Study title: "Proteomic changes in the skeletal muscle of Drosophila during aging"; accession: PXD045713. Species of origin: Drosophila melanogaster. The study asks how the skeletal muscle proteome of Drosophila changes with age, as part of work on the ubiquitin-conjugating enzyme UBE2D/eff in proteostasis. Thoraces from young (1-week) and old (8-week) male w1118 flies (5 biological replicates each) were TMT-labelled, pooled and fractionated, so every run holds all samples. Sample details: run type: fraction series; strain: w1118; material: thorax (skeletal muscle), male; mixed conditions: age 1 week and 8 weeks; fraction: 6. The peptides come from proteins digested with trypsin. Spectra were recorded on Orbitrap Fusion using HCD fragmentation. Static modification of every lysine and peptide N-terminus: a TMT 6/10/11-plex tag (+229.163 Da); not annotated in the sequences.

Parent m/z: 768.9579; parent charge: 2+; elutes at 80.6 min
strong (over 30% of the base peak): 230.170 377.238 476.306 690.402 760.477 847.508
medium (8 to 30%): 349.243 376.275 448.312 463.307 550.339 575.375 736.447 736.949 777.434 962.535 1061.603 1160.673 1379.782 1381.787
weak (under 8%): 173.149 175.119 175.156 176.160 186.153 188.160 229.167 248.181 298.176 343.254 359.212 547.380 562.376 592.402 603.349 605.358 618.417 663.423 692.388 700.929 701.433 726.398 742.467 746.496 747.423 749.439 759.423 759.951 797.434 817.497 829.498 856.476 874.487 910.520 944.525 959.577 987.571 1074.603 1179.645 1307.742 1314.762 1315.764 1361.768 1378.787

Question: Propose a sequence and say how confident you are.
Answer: {"FVVDSPLSSK": "99%"}

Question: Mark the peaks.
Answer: 230.17 = whole tag, 690.40 = b4, 377.24 = b1, 847.51 = y6, 476.31 = b2, 760.48 = y5, 550.34 = y3, 962.54 = y7, 376.28 = y1, 463.31 = y2, 349.24 = a1, 777.43 = b5, 575.38 = b3, 1061.60 = y8, 448.31 = a2, 1160.67 = y9, 987.57 = b7, 759.95 = parent-H2O²⁺, 663.42 = y4, 749.44 = a5, 1074.60 = b8, 547.38 = a3, 829.50 = y6-H2O, 874.49 = b6, 759.42 = b5-H2O, 959.58 = a7, 298.18 = int. SPL, 742.47 = y5-H2O, 944.53 = y7-H2O, 856.48 = b6-H2O

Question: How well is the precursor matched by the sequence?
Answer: The calculated m/z equals 768.9555; accordingly, the error equals +3.1 ppm.

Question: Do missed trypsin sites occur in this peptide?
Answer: The peptide contains none.